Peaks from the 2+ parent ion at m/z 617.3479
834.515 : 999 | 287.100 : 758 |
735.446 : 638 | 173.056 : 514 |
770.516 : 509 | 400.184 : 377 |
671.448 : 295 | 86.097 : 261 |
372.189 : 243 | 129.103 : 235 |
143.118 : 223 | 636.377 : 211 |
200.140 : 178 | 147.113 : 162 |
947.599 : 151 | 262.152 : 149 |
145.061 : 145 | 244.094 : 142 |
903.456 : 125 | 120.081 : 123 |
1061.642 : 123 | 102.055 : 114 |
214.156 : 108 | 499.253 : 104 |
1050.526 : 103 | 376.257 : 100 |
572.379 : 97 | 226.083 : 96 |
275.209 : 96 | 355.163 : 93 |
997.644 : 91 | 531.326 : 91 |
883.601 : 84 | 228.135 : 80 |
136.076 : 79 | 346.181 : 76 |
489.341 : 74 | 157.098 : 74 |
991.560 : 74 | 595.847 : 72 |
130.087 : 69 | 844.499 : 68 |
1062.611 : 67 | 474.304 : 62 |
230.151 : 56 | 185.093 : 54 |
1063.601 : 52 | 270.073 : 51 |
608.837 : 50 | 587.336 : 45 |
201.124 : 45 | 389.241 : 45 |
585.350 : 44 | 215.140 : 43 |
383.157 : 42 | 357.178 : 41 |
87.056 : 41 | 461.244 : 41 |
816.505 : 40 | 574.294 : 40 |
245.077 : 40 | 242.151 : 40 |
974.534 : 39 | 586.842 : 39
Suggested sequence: [Acetyl]-EN[Deamidated]IVVM[Oxidation]LTKK (confidence 0.85) / something unlisted (confidence 0.15)
Formula: C54H96N12O18S; Calculated monoisotopic mass: 1232.6686 Da; Explained intensity: 47%; Neutral mass: 1232.681 Da
Ion assignments: {"y7": 834.515, "y6": 735.446, "y7-CH4SO": 770.516, "y6-CH4SO": 671.448, "imm(L/I)": 86.097, "y1-H2O": 129.103, "y5": 636.377, "y1": 147.113, "y8": 947.599, "imm(E)": 102.055, "y3": 376.257, "y5-CH4SO": 572.379, "y2": 275.209, "y8-CH4SO": 883.601, "int. VVM[Oxidation]": 346.181, "y4": 489.341, "y1-NH3": 130.087, "y8^2+": 474.304, "parent-NH3^2+": 608.837, "parent-CH4SO^2+": 585.350, "int. VM[Oxidation]LT": 461.244, "y7-H2O": 816.505}

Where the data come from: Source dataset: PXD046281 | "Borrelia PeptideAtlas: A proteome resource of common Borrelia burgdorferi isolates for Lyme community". Taxon: Borreliella burgdorferi. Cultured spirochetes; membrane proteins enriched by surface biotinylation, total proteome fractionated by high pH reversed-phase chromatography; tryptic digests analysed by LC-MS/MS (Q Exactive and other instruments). Sample details: run type: fraction series; strain: B31-5A4; extract: total proteome, high pH reversed-phase fractionation; fraction: fraction 12.